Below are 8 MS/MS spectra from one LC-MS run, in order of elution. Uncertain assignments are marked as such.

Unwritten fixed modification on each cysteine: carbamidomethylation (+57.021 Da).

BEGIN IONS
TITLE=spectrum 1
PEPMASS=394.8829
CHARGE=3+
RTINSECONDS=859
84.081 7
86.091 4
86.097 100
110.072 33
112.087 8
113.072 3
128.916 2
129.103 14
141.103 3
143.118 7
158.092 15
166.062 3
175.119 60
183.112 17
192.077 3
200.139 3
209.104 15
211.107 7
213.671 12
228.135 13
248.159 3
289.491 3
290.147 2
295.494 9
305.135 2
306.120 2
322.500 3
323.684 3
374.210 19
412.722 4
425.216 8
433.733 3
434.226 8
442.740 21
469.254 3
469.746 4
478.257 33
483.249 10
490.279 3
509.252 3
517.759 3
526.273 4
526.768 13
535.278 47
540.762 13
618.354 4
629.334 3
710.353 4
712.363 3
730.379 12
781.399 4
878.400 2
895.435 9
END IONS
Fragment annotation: 175.119 = y1 +R, 290.147 = y2 +D, 323.684 = y5^2+ +SRL, 374.210 = y6^2+ +T, 442.740 = y7^2+ +H, 295.494 = y7^3+, 478.257 = y8^2+ +A, 535.278 = y9^2+ +N, 228.135 = b2 +LN, 158.092 = y1-NH3, 629.334 = y5-NH3, 730.379 = y6-NH3, 433.733 = y7-H2O^2+, 434.226 = y7-NH3^2+, 469.254 = y8-H2O^2+, 469.746 = y8-NH3^2+, 526.273 = y9-H2O^2+, 526.768 = y9-NH3^2+, 211.107 = b2-NH3, 200.139 = a2, 209.104 = AH internal, 86.097 = Imm-L/I, 110.072 = Imm-H, 112.087 = Imm-R-NH3
Rank 1: LNAHTSRLDR, 0.99
Modified residues: none; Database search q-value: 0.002; Protein: SUEL-type lectin domain-containing protein (DPMN_096339, A0A9D4L9P8); Residues: 102-111

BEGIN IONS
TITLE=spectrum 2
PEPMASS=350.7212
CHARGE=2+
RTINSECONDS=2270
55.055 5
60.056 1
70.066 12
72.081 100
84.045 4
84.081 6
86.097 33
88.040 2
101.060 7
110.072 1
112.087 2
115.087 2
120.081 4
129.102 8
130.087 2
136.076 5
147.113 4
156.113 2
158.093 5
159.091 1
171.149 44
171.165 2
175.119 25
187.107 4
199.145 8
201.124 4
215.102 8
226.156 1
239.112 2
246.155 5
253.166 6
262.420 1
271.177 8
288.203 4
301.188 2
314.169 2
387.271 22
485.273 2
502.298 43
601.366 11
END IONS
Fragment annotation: nothing assigned
Rank 1: no confident match

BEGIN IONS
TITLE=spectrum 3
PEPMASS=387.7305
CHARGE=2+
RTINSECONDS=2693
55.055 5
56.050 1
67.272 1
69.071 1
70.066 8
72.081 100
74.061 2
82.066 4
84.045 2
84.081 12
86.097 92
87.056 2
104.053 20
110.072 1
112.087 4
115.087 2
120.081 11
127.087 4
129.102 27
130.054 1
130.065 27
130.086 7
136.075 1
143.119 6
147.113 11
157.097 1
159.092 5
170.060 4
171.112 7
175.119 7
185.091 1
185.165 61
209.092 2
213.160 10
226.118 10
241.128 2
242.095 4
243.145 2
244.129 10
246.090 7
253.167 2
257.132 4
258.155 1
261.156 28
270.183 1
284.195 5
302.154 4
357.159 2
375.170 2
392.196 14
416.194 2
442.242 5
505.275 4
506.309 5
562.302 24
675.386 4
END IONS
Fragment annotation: 147.113 = y1 +K, 261.156 = y2 +N, 392.196 = y3 +M, 505.275 = y4 +L, 562.302 = y5 +G, 675.386 = y6 +L, 213.160 = b2 +VL, 270.183 = b3 +G, 129.102 = y1-H2O, 130.086 = y1-NH3, 243.145 = y2-H2O, 244.129 = y2-NH3, 375.170 = y3-NH3, 185.165 = a2, 143.119 = LG-CO internal, 171.112 = LG internal, 246.090 = MN internal, 284.195 = LGL internal, 302.154 = GLM internal, 416.194 = GLMN internal, 72.081 = Imm-V, 84.081 = Imm-K-NH3, 86.097 = Imm-L/I, 87.056 = Imm-N, 104.053 = Imm-M
Rank 1: VLGLMNK, 0.95
Modified residues: none; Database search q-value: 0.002; Protein: Uncharacterized protein (DPMN_105037, A0A9D4HGB3); Residues: 442-448

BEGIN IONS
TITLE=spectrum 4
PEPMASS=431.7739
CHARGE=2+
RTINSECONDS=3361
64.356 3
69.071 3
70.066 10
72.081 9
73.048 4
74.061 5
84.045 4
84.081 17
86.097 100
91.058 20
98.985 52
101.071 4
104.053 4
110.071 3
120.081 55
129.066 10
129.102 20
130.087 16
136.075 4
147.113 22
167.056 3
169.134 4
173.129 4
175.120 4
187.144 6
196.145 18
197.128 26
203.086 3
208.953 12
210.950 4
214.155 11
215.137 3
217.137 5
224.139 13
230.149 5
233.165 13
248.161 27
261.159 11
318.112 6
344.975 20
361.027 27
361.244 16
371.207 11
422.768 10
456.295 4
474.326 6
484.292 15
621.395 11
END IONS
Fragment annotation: 147.113 = y1 +K, 248.161 = y2 +T, 361.244 = y3 +I, 474.326 = y4 +I, 621.395 = y5 +F, 129.102 = y1-H2O, 130.087 = y1-NH3, 230.149 = y2-H2O, 224.139 = b2-H2O, 371.207 = b3-H2O, 484.292 = b4-H2O, 101.071 = a1, 214.155 = a2, 422.768 = precursor-H2O^2+, 187.144 = IT-CO internal, 197.128 = IT-H2O internal, 215.137 = IT internal, 233.165 = IF-CO internal, 261.159 = IF internal, 74.061 = Imm-T, 84.045 = Imm-Q-NH3, 84.081 = Imm-K-NH3, 86.097 = Imm-L/I, 120.081 = Imm-F
Rank 1: QIFIITK, 0.95
Modified residues: none; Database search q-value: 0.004; Protein: Uncharacterized protein (DPMN_118122, A0A9D4JN80); Residues: 1647-1653

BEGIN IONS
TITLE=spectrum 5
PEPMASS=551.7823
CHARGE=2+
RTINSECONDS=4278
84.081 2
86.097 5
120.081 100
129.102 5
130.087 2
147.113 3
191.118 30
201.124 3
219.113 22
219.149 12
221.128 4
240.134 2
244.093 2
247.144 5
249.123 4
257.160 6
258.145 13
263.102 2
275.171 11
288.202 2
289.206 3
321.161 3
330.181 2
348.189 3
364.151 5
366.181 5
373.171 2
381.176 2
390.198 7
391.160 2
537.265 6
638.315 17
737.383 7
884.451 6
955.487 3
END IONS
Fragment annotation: nothing assigned
Rank 1: none found

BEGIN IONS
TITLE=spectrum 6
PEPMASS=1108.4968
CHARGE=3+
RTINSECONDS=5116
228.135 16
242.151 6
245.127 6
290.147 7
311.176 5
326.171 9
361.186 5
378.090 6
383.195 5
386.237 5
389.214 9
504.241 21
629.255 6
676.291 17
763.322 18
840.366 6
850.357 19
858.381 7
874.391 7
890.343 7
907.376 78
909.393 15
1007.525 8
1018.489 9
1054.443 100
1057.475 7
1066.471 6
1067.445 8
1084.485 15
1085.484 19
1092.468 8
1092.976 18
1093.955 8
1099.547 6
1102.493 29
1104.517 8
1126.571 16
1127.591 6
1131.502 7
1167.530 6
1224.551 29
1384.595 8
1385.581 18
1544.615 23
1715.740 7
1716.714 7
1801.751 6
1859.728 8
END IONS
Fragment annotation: nothing assigned
Rank 1: unknown

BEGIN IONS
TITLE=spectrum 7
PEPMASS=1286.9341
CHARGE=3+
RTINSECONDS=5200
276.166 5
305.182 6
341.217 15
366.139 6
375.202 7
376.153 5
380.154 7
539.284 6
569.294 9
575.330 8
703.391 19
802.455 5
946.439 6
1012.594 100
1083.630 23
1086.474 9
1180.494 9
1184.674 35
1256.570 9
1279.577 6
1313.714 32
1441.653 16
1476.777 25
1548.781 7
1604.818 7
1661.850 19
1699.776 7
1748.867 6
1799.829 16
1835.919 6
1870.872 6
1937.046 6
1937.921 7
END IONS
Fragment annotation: nothing assigned
Rank 1: no confident match
Some peaks fit a peptide that may have been co-isolated: LNFIDVATGSLGQGLGCAAGMAYTGK, charge 2, m/z 1286.63; its peaks: 305.182 = y3, 375.202 = b3, 539.284 = y5, 1086.474 = y11, 1256.570 = y13, 1441.653 = y15, 1870.872 = y20

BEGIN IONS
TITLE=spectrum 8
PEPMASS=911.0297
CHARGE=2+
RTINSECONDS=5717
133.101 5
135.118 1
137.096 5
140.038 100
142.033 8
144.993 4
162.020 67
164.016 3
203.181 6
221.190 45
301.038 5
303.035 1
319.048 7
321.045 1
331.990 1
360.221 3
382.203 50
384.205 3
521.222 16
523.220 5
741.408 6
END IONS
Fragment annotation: nothing assigned
Rank 1: unassigned

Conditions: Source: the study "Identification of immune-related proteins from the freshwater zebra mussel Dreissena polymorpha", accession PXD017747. Species of origin: Dreissena polymorpha. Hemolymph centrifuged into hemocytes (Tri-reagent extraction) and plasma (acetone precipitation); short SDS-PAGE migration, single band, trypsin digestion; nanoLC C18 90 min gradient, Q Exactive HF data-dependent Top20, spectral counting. Digest: trypsin. Data were collected on Q Exactive HF.